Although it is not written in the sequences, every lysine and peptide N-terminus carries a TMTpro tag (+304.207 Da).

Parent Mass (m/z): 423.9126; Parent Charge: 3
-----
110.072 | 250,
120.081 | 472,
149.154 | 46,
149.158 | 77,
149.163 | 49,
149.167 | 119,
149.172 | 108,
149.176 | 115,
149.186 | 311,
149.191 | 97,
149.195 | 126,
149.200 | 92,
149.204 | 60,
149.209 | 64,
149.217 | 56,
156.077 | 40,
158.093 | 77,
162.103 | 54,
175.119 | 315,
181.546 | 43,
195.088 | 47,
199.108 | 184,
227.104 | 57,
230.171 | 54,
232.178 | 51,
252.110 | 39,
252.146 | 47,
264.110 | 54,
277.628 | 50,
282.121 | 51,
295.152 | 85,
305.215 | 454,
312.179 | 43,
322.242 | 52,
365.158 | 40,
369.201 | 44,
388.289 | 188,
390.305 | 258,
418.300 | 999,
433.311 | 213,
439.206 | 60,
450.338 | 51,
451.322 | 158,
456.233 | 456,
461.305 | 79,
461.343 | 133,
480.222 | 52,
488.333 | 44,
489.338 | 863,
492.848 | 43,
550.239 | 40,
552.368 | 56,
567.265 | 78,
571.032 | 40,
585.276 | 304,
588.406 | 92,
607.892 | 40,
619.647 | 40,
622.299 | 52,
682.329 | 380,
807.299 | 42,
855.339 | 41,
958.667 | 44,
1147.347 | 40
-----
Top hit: LAVPESGHR (confidence 0.99)
Chemical formula: C49[13C]7H93N15[15N]2O16; Calculated mass: 1268.7162 Da; Error: -0.2 ppm; Share of listed intensity explained: 60%; From protein: Adhesion G protein-coupled receptor A1 (Adgra1, Q8C4G9); Organism: Mus musculus; Precursor neutral mass: 1268.716 Da; Residues whose order the peaks leave open: none
Marked peaks:
-----
110.072 | 250 <H immonium>,
120.081 | 472 <none>,
149.154 | 46 <none>,
149.158 | 77 <none>,
149.163 | 49 <none>,
149.167 | 119 <none>,
149.172 | 108 <none>,
149.176 | 115 <none>,
149.186 | 311 <none>,
149.191 | 97 <none>,
149.195 | 126 <none>,
149.200 | 92 <none>,
149.204 | 60 <none>,
149.209 | 64 <none>,
149.217 | 56 <none>,
156.077 | 40 <none>,
158.093 | 77 <y(1)-17>,
162.103 | 54 <none>,
175.119 | 315 <y(1)>,
181.546 | 43 <none>,
195.088 | 47 <GH internal>,
199.108 | 184 <PE-28 internal>,
227.104 | 57 <PE internal>,
230.171 | 54 <none>,
232.178 | 51 <none>,
252.110 | 39 <none>,
252.146 | 47 <none>,
264.110 | 54 <SGH-18 internal>,
277.628 | 50 <none>,
282.121 | 51 <SGH internal>,
295.152 | 85 <y(2)-17>,
305.215 | 454 <intact tag>,
312.179 | 43 <y(2)>,
322.242 | 52 <none>,
365.158 | 40 <none>,
369.201 | 44 <y(3)>,
388.289 | 188 <none>,
390.305 | 258 <a(1)>,
418.300 | 999 <b(1)>,
433.311 | 213 <none>,
439.206 | 60 <y(4)-17>,
450.338 | 51 <none>,
451.322 | 158 <none>,
456.233 | 456 <y(4)>,
461.305 | 79 <none>,
461.343 | 133 <a(2)>,
480.222 | 52 <none>,
488.333 | 44 <none>,
489.338 | 863 <b(2)>,
492.848 | 43 <none>,
550.239 | 40 <none>,
552.368 | 56 <none>,
567.265 | 78 <y(5)-18>,
571.032 | 40 <none>,
585.276 | 304 <y(5)>,
588.406 | 92 <b(3)>,
607.892 | 40 <none>,
619.647 | 40 <none>,
622.299 | 52 <none>,
682.329 | 380 <y(6)>,
807.299 | 42 <none>,
855.339 | 41 <none>,
958.667 | 44 <none>,
1147.347 | 40 <none>
-----

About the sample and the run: The biological source of the sample is Mus musculus. Cortex synaptic (Triton-insoluble) fraction; urea/thiourea extraction, barocycler trypsin digestion, TMTpro 16plex labelling, high-pH reversed-phase fractionation with concatenation; nanoLC C18 on Orbitrap Eclipse with FAIMS (CV -45/-60/-75), HCD MS2. Experimental condition: strain: Ts65Dn x B6C3F1 offspring; material: cerebral cortex synaptic fraction; extract: Triton-insoluble synaptic fraction. Protease used: trypsin.